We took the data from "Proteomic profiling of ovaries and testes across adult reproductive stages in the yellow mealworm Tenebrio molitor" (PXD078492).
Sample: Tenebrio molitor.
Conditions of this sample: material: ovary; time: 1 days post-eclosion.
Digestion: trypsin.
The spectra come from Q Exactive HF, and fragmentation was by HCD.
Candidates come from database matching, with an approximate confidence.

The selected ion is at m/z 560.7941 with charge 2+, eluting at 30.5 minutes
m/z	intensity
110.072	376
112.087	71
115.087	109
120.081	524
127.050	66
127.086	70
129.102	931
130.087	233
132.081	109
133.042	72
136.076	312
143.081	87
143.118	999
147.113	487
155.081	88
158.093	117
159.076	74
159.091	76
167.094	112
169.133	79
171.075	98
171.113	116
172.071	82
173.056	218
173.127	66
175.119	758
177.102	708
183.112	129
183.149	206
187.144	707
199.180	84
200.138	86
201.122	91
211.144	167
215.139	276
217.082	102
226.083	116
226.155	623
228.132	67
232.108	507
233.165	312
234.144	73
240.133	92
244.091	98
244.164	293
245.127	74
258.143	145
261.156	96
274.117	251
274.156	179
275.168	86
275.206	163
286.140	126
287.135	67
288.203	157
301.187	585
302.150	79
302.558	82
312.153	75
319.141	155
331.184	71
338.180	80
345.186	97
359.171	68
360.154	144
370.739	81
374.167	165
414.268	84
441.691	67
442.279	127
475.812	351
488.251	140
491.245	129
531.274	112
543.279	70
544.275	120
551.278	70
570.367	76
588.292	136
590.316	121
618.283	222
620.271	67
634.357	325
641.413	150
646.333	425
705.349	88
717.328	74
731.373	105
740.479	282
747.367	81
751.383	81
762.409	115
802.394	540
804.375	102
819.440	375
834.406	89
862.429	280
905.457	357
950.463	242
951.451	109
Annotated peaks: a1 143.118, y1-H2O 129.102, y7-NH3 802.394, F immonium 120.081, y1 147.113, y7 819.440, y5 634.357, y8 950.463, y1-NH3 130.087, a2 274.156, y2 275.206, PFD internal 360.154, PFDK internal 488.251, b1 171.113, y6 762.409, b2 302.150, a3 331.184, b3 359.171
Hits:
- (+57.02)-LMGQPFDKK [85%]
- another sequence or form [15%]
Mods: carbamidomethylation on the N-terminus | Calculated mass: 1119.5747 Da | Precursor mass error: -0.9 ppm | Bonds covered: 6 of 8 | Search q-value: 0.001 | Measured neutral mass: 1119.574 Da | Stretches of unproven order: P5-D7